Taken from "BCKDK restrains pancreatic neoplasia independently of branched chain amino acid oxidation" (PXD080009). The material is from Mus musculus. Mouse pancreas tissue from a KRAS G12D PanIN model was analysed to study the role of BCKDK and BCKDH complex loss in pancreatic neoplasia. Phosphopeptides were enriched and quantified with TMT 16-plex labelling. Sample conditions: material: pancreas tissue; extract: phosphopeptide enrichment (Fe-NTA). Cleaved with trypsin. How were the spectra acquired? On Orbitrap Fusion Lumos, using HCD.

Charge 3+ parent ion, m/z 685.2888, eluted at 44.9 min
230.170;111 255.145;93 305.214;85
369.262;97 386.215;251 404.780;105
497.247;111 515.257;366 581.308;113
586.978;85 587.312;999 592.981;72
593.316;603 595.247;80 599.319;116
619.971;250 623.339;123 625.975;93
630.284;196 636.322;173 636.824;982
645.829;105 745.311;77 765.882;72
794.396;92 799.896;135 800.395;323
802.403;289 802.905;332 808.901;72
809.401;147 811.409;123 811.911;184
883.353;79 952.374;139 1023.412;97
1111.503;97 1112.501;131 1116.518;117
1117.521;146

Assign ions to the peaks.
386.215 y4 | 515.257 y5 +E | 630.284 y6 +D | 745.311 y7 +D | 369.262 b1++ +[TMTpro]-K[TMTpro] | 404.780 b2++ +A | 255.145 y2-NH3 | 497.247 y5-H2O | 305.214 intact tag

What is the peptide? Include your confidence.
[TMTpro]-K[TMTpro]AS[Phospho]S[Phospho]S[Phospho]DDEGGPR
Confidence in the match: secure
Not ruled out: nothing close

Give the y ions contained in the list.
y4, y5, y6 and y7.

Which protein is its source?
A-kinase anchor protein 12 (Akap12, Q9WTQ5), residues 680 to 691.

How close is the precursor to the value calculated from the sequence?
Referenced to the computed m/z of 685.2890, the error is -0.4 ppm.